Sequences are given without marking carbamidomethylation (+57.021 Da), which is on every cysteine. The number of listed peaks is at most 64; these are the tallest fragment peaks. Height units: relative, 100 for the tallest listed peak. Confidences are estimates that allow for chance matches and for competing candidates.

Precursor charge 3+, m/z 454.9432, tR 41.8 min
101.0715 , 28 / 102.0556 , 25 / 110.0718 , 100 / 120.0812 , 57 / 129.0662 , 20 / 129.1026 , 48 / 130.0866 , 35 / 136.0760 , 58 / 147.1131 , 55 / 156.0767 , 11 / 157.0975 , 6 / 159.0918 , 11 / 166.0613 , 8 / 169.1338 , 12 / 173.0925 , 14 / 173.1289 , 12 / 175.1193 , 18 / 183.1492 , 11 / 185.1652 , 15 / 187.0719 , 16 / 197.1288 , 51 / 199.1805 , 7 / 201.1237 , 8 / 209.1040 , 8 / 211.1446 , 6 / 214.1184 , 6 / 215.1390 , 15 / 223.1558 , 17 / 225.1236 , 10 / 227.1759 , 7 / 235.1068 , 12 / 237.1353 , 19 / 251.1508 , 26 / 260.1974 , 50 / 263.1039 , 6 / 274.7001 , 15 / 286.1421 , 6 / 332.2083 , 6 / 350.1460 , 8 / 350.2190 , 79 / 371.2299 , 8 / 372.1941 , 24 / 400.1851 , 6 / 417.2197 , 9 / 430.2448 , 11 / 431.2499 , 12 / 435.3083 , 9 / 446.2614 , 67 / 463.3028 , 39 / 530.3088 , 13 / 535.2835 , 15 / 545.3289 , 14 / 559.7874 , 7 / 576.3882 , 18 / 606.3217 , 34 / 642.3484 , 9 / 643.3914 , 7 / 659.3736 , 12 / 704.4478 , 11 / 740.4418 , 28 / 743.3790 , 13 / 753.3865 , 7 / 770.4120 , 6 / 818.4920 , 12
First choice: LVHILQNVGELK
Match probability: 99%
Mods: none; Formula: C62H107N17O17; Precursor mass error: +3.4 ppm; Intensity explained: 58%; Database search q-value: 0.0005; Measured neutral mass: 1361.808 Da; Order taken from the database: L1-H3, G9-E10
Peak assignments: y1 +K at 147.1131, y2 +L at 260.1974, y4 +GE at 446.2614, y5 +V at 545.3289, y6 +N at 659.3736, b3 +LVH at 350.2190, b4 +I at 463.3028, b5 +L at 576.3882, b6 +Q at 704.4478, b7 +N at 818.4920, y1-18 at 129.1026, y1-17 at 130.0866, y3-18 at 371.2299, y6-17 at 642.3484, y7-17 at 770.4120, b3-18 at 332.2083, a2 at 185.1652, a4 at 435.3083, internal VG at 157.0975, internal GE at 187.0719, internal IL-28 at 199.1805, internal NV at 214.1184, internal HI-28 at 223.1558, internal IL at 227.1759, internal VH at 237.1353, internal HI at 251.1508, internal VGE at 286.1421, internal NVGE at 400.1851, imm Q at 101.0715, imm E at 102.0556, imm H at 110.0718

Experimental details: The runs appear to be proteomic (1 µg total) injections of what may be sand samples, possibly extracted with acetic acid. They fall into two groups (e1 and e2) with three runs each. The digestion used trypsin. Fragmentation | HCD.